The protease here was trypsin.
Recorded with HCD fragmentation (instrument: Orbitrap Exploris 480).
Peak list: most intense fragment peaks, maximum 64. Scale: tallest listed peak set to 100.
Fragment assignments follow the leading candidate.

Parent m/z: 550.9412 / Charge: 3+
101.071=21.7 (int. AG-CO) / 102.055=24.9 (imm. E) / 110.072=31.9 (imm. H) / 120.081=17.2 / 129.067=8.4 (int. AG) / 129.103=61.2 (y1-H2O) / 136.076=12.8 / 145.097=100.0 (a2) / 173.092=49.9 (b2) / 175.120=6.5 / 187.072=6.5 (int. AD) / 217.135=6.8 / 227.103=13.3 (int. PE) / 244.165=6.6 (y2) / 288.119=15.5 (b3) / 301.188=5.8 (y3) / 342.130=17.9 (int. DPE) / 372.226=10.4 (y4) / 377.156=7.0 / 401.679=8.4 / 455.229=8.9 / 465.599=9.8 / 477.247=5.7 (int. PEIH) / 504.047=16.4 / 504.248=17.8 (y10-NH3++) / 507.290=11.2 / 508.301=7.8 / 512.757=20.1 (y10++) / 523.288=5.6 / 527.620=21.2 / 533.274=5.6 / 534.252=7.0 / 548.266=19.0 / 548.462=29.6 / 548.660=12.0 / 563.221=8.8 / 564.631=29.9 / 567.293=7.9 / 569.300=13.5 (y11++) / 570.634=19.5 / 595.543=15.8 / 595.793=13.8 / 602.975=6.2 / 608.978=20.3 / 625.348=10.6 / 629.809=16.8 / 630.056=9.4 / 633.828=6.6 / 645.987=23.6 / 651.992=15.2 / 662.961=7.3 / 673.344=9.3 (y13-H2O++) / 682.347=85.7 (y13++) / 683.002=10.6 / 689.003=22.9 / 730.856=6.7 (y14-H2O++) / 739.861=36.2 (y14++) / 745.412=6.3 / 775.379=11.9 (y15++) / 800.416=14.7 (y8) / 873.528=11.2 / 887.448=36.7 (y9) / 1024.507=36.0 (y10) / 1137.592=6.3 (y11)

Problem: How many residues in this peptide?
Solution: 16 residues long.

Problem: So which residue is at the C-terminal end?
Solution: Lysine, K.

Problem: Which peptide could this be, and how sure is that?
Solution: TADPEIHSGELEAGPK
Estimated probability: 99%
Not ruled out: none

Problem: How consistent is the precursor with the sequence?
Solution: The calculated m/z is 550.9372, so the error is +7.3 ppm.